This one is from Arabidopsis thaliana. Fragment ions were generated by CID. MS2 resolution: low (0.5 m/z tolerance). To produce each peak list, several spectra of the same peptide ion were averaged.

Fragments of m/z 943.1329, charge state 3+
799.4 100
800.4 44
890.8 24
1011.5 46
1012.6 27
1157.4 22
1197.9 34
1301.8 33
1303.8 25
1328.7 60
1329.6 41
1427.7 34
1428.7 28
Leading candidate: (+304.21)-EFFDADTGNVVSTEVIFHENPR
Conf.: probable
Monoisotopic mass: 2826.3767 Da; Matched intensity: 95%; Cleavages seen: 7 of 21; Order not shown by the fragments: F2-N9, S12-E14, V15-I16, F17-H18, E19-R22
Matched peaks:
y6: 799.4
y8: 1011.5
y11: 1328.7
y12: 1427.7
y21++: 1197.9
b9: 1301.8
b18++: 1157.4
y16-H2O++: 890.8
y6 isotope: 800.4
y8 isotope: 1012.6
y11 isotope: 1329.6
y12 isotope: 1428.7